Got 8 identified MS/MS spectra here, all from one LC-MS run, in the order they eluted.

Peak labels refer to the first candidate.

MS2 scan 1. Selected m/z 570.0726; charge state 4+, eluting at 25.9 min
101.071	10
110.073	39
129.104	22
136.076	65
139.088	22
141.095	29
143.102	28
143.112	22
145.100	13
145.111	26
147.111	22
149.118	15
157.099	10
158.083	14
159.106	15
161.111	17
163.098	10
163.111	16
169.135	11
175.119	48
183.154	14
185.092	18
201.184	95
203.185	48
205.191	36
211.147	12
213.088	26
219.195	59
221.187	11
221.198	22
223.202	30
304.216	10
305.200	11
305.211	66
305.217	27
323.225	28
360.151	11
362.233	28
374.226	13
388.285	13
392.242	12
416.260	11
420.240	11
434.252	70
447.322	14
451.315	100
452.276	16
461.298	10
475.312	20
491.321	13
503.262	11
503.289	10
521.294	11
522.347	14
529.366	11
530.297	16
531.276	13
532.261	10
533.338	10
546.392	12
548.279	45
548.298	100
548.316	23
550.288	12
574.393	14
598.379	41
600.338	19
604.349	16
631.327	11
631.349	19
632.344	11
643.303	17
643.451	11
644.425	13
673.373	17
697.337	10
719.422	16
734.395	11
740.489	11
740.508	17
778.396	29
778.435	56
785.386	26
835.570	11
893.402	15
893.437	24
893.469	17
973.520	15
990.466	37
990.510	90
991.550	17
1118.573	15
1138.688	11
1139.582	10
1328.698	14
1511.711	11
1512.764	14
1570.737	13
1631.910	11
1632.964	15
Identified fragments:
175.119: y1 +R
416.260: y3 +LQ
631.349: y5 +SQ
778.435: y6 +F
893.437: y7 +D
990.510: y8 +P
1632.964: y11 +PLK[iTRAQ8plex]
434.252: b1 +[iTRAQ8plex]-E
548.298: b2 +N
530.297: b2-H2O
531.276: b2-NH3
101.071: immonium Q
305.211: cleaved tag
What it could be:
  [iTRAQ8plex]-ENPPLK[iTRAQ8plex]PDFSQLQR, probability 0.99
Mods: an iTRAQ 8-plex tag on the N-terminus and an iTRAQ 8-plex tag on K6 | Calculated monoisotopic mass: 2276.2738 Da | Precursor mass error: -5.5 ppm | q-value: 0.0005 | Source protein: Anti-silencing function 1B histone chaperone (ASF1B, A0ABI7Z4N9) | Observed mass: 2276.261 Da

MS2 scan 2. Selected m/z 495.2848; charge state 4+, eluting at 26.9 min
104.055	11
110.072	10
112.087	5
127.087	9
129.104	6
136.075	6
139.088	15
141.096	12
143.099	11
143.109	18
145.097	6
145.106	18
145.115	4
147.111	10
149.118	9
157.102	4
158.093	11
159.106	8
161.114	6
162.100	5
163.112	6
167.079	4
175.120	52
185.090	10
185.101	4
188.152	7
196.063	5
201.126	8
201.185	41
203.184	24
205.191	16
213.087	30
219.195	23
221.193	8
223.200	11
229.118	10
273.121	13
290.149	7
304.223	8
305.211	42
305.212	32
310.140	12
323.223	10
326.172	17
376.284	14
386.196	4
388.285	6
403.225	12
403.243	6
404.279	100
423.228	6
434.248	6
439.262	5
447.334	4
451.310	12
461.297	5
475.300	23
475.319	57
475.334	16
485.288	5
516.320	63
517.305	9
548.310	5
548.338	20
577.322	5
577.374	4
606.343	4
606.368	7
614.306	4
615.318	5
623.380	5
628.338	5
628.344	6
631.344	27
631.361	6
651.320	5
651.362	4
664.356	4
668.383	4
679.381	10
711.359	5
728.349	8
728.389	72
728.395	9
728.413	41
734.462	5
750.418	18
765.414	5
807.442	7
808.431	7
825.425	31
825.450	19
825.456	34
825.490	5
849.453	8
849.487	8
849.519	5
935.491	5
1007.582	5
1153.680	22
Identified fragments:
175.120: y1 +R
290.149: y2 +D
403.225: y3 +L
516.320: y4 +L
631.344: y5 +D
728.395: y6 +P
825.450: y7 +P
404.279: b1 +[iTRAQ8plex]-V
475.319: b2 +A
606.368: b3 +M
1153.680: b5 +K[iTRAQ8plex]D
158.093: y1-NH3
273.121: y2-NH3
386.196: y3-NH3
614.306: y5-NH3
711.359: y6-NH3
807.442: y7-H2O
808.431: y7-NH3
376.284: a1
310.140: int DPP
326.172: int PDL
423.228: int PPDL
679.381: int MK[iTRAQ8plex]D
750.418: int AMK[iTRAQ8plex]D
104.055: immonium M
112.087: immonium R-NH3
305.212: cleaved tag
What it could be:
  [iTRAQ8plex]-VAMK[iTRAQ8plex]DPPDLLDR, probability 0.99
Mods: an iTRAQ 8-plex tag on the N-terminus and an iTRAQ 8-plex tag on K4 | Calculated monoisotopic mass: 1977.1179 Da | Precursor mass error: -3.9 ppm | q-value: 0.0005 | Source protein: Spermatid perinuclear RNA-binding protein (STRBP, A0ABI7XBW9) | Observed mass: 1977.110 Da

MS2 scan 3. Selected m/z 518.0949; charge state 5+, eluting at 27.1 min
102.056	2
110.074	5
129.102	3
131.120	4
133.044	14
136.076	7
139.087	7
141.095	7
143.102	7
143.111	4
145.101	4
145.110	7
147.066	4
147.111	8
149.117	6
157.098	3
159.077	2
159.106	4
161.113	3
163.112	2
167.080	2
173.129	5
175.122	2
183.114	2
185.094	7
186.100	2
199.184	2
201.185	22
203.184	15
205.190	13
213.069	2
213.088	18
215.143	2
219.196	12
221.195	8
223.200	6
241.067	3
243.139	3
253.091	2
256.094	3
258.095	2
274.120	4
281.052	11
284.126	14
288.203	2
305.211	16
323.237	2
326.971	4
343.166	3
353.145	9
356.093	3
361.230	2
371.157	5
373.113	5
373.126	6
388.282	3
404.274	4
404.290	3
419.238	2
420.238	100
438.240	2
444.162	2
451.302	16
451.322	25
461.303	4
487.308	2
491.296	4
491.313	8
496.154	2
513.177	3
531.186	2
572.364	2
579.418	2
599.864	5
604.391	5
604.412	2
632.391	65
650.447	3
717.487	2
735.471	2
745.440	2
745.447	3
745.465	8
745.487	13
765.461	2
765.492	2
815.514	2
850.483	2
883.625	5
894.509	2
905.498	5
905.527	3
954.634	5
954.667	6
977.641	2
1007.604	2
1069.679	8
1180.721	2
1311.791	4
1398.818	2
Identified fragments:
451.322: y1 +K[iTRAQ8plex]
883.625: y2 +K[iTRAQ8plex]
954.667: y3 +A
1069.679: y4 +D
599.864: y5++ +E
1311.791: y6 +L
1398.818: y7 +S
420.238: b1 +[iTRAQ8plex]-D
632.391: b3 +VL
745.487: b4 +I
905.498: b5 +C[Carbamidomethyl]
1180.721: y5-H2O
491.313: a2
604.391: a3
371.157: int PDAS
102.056: immonium E
305.211: cleaved tag
What it could be:
  [iTRAQ8plex]-DVLIC[Carbamidomethyl]PDASLEDAK[iTRAQ8plex]K[iTRAQ8plex], probability 0.99
Mods: an iTRAQ 8-plex tag on the N-terminus, carbamidomethylation on C5, an iTRAQ 8-plex tag on K14 and an iTRAQ 8-plex tag on K15 | Calculated monoisotopic mass: 2585.4503 Da | Precursor mass error: -4.7 ppm | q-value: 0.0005 | Source protein: DJ-1/PfpI domain-containing protein (PARK7, A0ABI7ZWL6) | Observed mass: 2585.438 Da

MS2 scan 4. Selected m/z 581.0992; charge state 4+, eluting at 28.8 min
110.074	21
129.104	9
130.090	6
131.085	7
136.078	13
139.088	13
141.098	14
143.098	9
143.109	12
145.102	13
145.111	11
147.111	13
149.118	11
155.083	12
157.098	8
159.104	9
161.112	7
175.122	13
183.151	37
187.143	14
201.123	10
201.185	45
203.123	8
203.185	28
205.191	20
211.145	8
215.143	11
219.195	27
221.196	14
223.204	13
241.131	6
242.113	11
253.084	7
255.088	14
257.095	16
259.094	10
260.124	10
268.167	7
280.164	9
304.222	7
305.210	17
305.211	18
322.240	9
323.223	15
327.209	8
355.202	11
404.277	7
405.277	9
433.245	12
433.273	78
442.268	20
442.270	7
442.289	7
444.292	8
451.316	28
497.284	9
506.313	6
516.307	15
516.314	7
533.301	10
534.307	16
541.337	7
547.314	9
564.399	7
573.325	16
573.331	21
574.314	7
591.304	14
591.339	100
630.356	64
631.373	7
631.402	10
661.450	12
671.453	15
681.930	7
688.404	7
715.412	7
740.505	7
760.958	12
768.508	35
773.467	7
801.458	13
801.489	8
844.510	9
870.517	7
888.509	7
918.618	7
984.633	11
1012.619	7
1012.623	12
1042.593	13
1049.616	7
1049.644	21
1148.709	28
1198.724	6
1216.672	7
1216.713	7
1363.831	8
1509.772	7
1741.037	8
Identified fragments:
451.316: y1 +K[iTRAQ8plex]
564.399: y2 +I
661.450: y3 +P
918.618: y5 +TR
1049.644: y6 +M
1148.709: y7 +V
631.402: y8++ +L
681.930: y9++ +T
760.958: y11++ +SA
433.273: b1 +[iTRAQ8plex]-Q
591.339: b3 +TG
688.404: b4 +P
801.489: b5 +I
888.509: b6 +S
516.314: y6-H2O++
516.307: b2-H2O
573.331: b3-H2O
574.314: b3-NH3
1042.593: b8-H2O
405.277: a1
242.113: int SAT-H2O
260.124: int SAT
268.167: int GPI
305.211: cleaved tag
What it could be:
  [iTRAQ8plex]-QTGPISATLVMTRPIK[iTRAQ8plex], probability 0.99
Mods: an iTRAQ 8-plex tag on the N-terminus and an iTRAQ 8-plex tag on K16 | Calculated monoisotopic mass: 2320.3762 Da | Precursor mass error: -3.7 ppm | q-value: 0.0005 | Source protein: EGF-like domain-containing protein (FBLN5, A0ABI7XU86) | Observed mass: 2320.368 Da

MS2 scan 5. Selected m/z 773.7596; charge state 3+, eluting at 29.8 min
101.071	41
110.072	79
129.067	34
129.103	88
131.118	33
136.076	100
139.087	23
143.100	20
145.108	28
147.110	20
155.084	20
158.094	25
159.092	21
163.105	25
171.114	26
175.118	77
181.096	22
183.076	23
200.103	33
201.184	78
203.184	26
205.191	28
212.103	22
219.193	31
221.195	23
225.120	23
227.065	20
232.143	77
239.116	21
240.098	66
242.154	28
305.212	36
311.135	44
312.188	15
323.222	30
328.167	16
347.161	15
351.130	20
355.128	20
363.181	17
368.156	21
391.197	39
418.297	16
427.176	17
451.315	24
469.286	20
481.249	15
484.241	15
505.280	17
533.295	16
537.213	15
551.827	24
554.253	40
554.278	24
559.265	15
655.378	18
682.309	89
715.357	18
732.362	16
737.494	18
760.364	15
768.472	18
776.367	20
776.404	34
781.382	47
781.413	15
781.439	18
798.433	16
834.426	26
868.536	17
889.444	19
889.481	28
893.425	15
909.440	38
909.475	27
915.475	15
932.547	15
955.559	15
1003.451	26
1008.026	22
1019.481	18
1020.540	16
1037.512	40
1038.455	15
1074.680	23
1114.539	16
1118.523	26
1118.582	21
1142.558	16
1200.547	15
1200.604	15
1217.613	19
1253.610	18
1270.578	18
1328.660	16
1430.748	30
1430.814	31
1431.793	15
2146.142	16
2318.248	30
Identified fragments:
175.118: y1 +R
232.143: y2 +G
347.161: y3 +D
776.404: y7
889.481: y8 +L
1118.523: y10 +ND
1217.613: y11 +V
551.827: b4++
1430.814: b7 +VND
158.094: y1-NH3
1200.604: y11-NH3
469.286: b3-H2O++
101.071: immonium Q
305.212: cleaved tag
What it could be:
  [iTRAQ8plex]-K[iTRAQ8plex]MSFVNDLTVTQDGR, probability 0.90
Mods: an iTRAQ 8-plex tag on the N-terminus and an iTRAQ 8-plex tag on K1 | Calculated monoisotopic mass: 2318.2514 Da | Precursor mass error: +2.4 ppm | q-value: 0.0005 | Source protein: Adipocyte plasma membrane-associated protein (APMAP, A0ABI7VY13) | Observed mass: 2318.257 Da

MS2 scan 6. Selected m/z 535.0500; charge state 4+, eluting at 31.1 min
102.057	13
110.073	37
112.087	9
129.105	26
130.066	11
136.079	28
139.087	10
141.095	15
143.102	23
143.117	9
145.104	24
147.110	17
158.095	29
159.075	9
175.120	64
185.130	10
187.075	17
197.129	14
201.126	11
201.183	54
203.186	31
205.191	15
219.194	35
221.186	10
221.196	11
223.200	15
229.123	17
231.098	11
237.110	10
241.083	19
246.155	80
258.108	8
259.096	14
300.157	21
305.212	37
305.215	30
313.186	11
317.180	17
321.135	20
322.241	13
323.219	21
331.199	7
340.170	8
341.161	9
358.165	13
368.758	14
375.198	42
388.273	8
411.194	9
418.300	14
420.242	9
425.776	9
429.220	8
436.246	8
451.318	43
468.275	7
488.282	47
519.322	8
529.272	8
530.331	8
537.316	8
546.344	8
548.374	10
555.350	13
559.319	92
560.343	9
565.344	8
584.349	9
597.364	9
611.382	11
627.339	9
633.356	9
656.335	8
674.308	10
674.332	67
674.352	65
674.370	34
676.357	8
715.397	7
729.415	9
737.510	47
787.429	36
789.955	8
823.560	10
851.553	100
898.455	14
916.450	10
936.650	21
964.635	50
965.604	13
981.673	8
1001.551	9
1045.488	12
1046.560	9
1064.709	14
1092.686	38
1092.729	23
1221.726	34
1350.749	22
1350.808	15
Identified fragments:
175.120: y1 +R
246.155: y2 +A
375.198: y3 +E
488.282: y4 +L
559.319: y5 +A
674.352: y6 +D
787.429: y7 +I
737.510: b1 +[iTRAQ8plex]-K[iTRAQ8plex]
851.553: b2 +N
964.635: b3 +L
1092.686: b4 +Q
1221.726: b5 +E
611.382: b5++
1350.808: b6 +E
789.955: b8++ +ID
158.095: y1-NH3
358.165: y3-NH3
656.335: y6-H2O
898.455: y8-H2O
823.560: a2
936.650: a3
1064.709: a4
185.130: int AL
258.108: int QE
300.157: int IDA
112.087: immonium R-NH3
305.212: cleaved tag
What it could be:
  [iTRAQ8plex]-K[iTRAQ8plex]NLQEEIDALEAR, probability 0.90
Mods: an iTRAQ 8-plex tag on the N-terminus and an iTRAQ 8-plex tag on K1 | Calculated monoisotopic mass: 2136.2000 Da | Precursor mass error: -13.6 ppm | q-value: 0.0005 | Source protein: Prefoldin subunit 4 (PFDN4, A0ABI7WDZ5) | Observed mass: 2136.171 Da

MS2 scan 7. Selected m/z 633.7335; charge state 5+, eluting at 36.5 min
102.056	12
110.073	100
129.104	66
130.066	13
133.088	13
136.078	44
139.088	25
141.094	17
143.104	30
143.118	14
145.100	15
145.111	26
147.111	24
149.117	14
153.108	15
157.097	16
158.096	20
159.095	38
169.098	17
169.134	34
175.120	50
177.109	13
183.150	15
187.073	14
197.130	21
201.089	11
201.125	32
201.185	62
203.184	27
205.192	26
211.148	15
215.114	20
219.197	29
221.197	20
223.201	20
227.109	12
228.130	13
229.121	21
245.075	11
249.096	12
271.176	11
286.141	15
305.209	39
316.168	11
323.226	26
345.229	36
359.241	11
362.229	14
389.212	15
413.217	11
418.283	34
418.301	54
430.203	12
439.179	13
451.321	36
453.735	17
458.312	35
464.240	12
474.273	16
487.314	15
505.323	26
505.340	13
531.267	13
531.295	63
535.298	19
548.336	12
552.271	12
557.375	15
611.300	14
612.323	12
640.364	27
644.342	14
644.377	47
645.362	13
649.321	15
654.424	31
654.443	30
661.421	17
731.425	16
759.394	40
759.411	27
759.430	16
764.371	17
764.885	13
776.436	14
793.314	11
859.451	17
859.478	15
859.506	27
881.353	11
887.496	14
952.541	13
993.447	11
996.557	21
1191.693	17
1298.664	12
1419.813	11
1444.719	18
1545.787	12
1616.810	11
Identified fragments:
175.120: y1 +R
345.229: y3 +IG
474.273: y4 +E
531.295: y5 +G
644.377: y6 +L
759.394: y7 +D
1191.693: y8 +K[iTRAQ8plex]
1419.813: y10 +DL
418.301: b1 +[iTRAQ8plex]-I
505.323: b2 +S
731.425: b4 +PE
859.478: b5 +Q
996.557: b6 +H
649.321: b8++ +WD
1444.719: b9 +F
1545.787: b10 +T
1616.810: b11 +A
215.114: y2-NH3
229.121: y4-NH3++
487.314: b2-H2O
764.371: b10-H2O++
764.885: b10-NH3++
286.141: int DLG
661.421: int DLK[iTRAQ8plex]
102.056: immonium E
110.073: immonium H
159.095: immonium W
What it could be:
  [iTRAQ8plex]-ISPEQHWDFTAEDLK[iTRAQ8plex]DLGEIGR, probability 0.99
Mods: an iTRAQ 8-plex tag on the N-terminus and an iTRAQ 8-plex tag on K15 | Calculated monoisotopic mass: 3163.6400 Da | Precursor mass error: -2.8 ppm | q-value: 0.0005 | Source protein: mitogen-activated protein kinase kinase (MAP2K4, A0ABI8A3P4) | Observed mass: 3163.631 Da

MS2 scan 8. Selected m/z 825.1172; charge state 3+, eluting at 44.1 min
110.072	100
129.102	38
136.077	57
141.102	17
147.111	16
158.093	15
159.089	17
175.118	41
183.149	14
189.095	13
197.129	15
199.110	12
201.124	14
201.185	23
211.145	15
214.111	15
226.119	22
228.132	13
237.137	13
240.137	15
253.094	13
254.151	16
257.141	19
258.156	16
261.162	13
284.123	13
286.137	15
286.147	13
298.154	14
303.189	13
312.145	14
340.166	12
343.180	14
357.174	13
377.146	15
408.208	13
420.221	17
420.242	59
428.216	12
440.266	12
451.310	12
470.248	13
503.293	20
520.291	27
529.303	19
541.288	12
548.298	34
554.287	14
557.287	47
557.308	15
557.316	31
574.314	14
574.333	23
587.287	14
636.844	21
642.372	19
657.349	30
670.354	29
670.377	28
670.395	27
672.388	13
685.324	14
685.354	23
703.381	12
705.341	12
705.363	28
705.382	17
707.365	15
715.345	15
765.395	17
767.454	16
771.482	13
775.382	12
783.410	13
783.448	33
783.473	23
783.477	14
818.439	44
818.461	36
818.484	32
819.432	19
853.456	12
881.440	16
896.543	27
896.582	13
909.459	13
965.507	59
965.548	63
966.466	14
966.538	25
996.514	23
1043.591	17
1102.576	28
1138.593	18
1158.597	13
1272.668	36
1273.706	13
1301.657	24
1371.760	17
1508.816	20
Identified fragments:
175.118: y1 +R
503.293: y5
574.333: y6 +A
705.363: y7 +M
818.461: y8 +L
965.507: y9 +F
1102.576: y10 +H
420.242: b1 +[iTRAQ8plex]-D
557.308: b2 +H
670.377: b3 +I
783.473: b4 +L
896.543: b5 +L
1272.668: b8 +FND
636.844: b8++
1371.760: b9 +V
1508.816: b10 +H
158.093: y1-NH3
286.147: y3-NH3
707.365: y13-NH3++
529.303: a2
819.432: parent-NH3+++
377.146: int FND
110.072: immonium H
What it could be:
  [iTRAQ8plex]-DHILLFNDVHFLMASLGAR, probability 0.99
Mods: an iTRAQ 8-plex tag on the N-terminus | Calculated monoisotopic mass: 2472.3254 Da | Precursor mass error: +1.7 ppm | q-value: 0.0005 | Source protein: Tetratricopeptide repeat protein 38 (TTC38, A0ABI8A2Z4) | Observed mass: 2472.330 Da

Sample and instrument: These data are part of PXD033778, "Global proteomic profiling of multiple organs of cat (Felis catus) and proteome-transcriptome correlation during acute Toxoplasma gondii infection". Origin (species): Felis catus. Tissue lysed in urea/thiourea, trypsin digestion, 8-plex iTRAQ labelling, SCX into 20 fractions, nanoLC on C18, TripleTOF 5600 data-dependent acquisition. The sample: time: 7 days post-infection. enzyme=trypsin. The instrument in this experiment was TripleTOF 5600.